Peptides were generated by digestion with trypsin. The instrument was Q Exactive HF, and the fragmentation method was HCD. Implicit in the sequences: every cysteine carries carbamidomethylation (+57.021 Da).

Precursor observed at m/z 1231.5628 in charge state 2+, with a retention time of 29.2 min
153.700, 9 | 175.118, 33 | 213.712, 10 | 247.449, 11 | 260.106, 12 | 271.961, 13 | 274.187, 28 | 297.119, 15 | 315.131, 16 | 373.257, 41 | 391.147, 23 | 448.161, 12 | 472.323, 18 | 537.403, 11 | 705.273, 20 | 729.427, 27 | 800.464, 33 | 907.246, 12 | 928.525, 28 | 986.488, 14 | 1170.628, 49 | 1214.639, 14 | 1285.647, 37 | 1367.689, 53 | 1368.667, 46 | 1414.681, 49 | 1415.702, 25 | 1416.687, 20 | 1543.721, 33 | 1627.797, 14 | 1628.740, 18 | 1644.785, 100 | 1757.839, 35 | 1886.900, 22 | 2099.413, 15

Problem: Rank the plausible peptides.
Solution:
1) MMQGQEITEEDNQQAQEVVVR (prob. 99%)

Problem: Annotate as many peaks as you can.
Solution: y14 (1644.785); y10 (1170.628); y12 (1414.681); y3 (373.257); y11 (1285.647); y15 (1757.839); y1 (175.118); y13 (1543.721); y7 (800.464); y2 (274.187); y8 (928.525); y6 (729.427); b3 (391.147); y16 (1886.900); b6 (705.273); y4 (472.323); internal-GQE (315.131); internal-GQE-H2O (297.119); b4 (448.161); internal-MQ (260.106)

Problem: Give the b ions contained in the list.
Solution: b3, b4 and b6.

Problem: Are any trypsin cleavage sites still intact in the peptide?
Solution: None.